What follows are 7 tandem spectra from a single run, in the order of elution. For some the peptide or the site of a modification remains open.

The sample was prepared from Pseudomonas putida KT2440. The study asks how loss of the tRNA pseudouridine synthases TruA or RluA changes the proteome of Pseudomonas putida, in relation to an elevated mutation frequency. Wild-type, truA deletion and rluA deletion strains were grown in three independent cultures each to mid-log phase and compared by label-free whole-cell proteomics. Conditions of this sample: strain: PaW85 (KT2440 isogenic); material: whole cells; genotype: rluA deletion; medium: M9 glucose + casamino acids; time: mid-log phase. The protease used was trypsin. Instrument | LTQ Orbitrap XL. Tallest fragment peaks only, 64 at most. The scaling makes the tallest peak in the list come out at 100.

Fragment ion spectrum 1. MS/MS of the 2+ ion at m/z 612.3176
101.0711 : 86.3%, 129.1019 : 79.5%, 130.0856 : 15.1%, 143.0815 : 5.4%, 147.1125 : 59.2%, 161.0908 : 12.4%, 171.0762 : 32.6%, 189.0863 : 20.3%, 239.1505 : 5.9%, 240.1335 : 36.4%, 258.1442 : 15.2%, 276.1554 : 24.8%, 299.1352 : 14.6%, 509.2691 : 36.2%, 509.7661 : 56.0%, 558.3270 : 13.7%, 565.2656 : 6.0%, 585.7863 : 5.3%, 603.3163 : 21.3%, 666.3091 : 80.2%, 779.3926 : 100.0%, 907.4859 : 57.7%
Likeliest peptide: STQKITSAMEK
Confidence: 99%
Mass error: -1.7 ppm
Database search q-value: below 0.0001
What each peak is:
imm. Q	101.0711
y1-H2O	129.1019
y1-NH3	130.0856
y1	147.1125
a2	161.0908
b2-H2O	171.0762
b2	189.0863
y2-H2O	258.1442
y2	276.1554
b3-H2O	299.1352
y9-H2O^2	509.2691
y9-NH3^2	509.7661
b5	558.3270
y5	565.2656
prec-H2O^2	603.3163
y6	666.3091
y7	779.3926
y8	907.4859

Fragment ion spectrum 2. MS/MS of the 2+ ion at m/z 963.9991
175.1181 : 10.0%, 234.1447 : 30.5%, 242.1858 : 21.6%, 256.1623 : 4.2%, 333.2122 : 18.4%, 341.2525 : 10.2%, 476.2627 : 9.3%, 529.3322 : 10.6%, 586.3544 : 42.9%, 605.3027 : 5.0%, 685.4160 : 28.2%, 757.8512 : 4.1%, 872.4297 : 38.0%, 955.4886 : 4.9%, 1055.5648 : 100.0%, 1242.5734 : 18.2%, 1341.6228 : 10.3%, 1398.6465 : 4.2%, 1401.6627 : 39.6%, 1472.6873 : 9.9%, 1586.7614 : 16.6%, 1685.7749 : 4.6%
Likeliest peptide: LKVNAGC[Carbamidomethyl]EPGTDVGPVVSK
Confidence: 99%
Mass error: -2.3 ppm
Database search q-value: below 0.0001
What each peak is:
y2	234.1447
b2	242.1858
y3	333.2122
b3	341.2525
y5	529.3322
y6	586.3544
y7	685.4160
b8	872.4297
prec-NH3^2	955.4886
y11	1055.5648
b12	1242.5734
b13	1341.6228
b14	1398.6465
y14	1401.6627
y15	1472.6873
y16	1586.7614

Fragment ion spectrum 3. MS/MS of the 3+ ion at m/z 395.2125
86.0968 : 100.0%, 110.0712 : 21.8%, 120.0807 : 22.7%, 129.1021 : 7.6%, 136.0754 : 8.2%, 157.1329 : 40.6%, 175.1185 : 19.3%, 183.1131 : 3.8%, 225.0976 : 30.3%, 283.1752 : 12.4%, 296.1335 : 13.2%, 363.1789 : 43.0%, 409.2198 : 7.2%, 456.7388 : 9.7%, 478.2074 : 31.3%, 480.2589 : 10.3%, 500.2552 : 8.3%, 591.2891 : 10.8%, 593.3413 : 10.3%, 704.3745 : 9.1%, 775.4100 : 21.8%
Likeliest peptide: ALSHALLDGMR
Confidence: 70%
Not ruled out: ALSHALIDGMR (confidence 30%)
Mass alone cannot separate the I and L versions.
What each peak is (top candidate):
imm. L/I	86.0968
imm. H	110.0712
a2	157.1329
y1	175.1185
internal SH	225.0976
internal SHA	296.1335
y3	363.1789
b4	409.2198
y8^2	456.7388
y4	478.2074
b5	480.2589
y9^2	500.2552
y5	591.2891
b6	593.3413
y6	704.3745
y7	775.4100

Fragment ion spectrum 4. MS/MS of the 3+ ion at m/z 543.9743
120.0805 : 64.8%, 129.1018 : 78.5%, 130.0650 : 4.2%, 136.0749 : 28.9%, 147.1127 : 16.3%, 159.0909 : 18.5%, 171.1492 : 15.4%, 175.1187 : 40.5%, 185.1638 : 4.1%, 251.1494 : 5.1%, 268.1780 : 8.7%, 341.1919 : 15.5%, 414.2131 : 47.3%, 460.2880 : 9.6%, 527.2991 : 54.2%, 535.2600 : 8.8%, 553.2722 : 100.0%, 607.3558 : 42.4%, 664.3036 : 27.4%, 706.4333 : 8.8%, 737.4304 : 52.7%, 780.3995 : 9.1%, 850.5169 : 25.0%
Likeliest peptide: YLHIPLIVQPDGHK
Confidence: 99%
Mass error: -1.7 ppm
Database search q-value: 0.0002
What each peak is:
y1-H2O	129.1018
imm. Y	136.0749
y1	147.1127
internal LH	251.1494
y3	341.1919
b3	414.2131
b4	527.2991
y5-H2O	535.2600
y5	553.2722
y6-NH3	664.3036
b6	737.4304
y7	780.3995
b7	850.5169

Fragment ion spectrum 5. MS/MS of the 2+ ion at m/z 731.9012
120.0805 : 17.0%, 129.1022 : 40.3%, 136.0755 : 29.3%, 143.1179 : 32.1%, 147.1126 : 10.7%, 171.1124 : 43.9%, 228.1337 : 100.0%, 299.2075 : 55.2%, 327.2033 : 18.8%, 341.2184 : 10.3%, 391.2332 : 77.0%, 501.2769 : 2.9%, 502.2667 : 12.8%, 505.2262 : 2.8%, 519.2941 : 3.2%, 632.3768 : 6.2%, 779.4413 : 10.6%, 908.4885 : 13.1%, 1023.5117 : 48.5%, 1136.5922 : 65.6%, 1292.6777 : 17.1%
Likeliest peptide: VAGVLDEFIQPFK
Confidence: 99%
Mass error: +0.7 ppm
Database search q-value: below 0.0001
What each peak is:
imm. F	120.0805
y1-H2O	129.1022
a2	143.1179
y1	147.1126
b2	171.1124
b3	228.1337
a4	299.2075
b4	327.2033
internal AGVL	341.2184
y3	391.2332
y4-H2O	501.2769
y4-NH3	502.2667
internal LDEF	505.2262
y4	519.2941
y5	632.3768
y6	779.4413
y7	908.4885
y8	1023.5117
y9	1136.5922
y11	1292.6777

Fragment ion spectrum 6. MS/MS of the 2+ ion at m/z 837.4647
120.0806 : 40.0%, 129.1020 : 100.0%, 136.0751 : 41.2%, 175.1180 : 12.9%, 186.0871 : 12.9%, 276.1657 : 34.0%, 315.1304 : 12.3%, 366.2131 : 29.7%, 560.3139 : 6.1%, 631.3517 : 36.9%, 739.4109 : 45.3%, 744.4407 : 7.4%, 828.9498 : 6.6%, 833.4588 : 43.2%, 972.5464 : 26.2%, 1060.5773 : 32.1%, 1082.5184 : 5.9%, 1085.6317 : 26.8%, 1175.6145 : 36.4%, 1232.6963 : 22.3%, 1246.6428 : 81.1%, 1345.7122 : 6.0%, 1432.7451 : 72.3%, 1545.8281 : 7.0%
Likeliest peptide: KLSVADNIMAILETR
Confidence: 99%
Mass error: -2.0 ppm
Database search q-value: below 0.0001
What each peak is:
y1	175.1180
y2	276.1657
prec-NH3^2	828.9498
y7	833.4588
y9	1060.5773
y10	1175.6145
y11	1246.6428
y12	1345.7122
y13	1432.7451
y14	1545.8281
Probably co-isolated: GQEQFLDLLAAAGVSR (2+), giving b2 186.0871, b3 315.1304, y6 560.3139, y7 631.3517, y10 972.5464, y11 1085.6317, y12 1232.6963

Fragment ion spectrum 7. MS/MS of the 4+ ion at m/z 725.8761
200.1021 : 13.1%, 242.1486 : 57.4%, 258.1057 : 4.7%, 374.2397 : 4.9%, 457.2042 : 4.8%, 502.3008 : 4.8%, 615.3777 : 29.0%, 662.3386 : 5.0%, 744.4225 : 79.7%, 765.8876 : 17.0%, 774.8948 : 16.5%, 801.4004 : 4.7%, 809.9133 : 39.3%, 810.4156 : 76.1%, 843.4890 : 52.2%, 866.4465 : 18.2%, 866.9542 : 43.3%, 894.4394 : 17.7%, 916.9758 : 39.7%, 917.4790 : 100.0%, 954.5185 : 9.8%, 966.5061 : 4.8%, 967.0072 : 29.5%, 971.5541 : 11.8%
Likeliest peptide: AAGEQPWVIGHIAEAAEGAAQVELQNLK
Confidence: 90%
Mass error: -2.6 ppm
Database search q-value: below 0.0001
What each peak is:
b3	200.1021
internal AGE	258.1057
y3	374.2397
b5	457.2042
y4	502.3008
y5	615.3777
y6	744.4225
b15^2	765.8876
b16^2	801.4004
y7	843.4890
b18^2	894.4394
y8-NH3	954.5185
y19-NH3^2	966.5061
y8	971.5541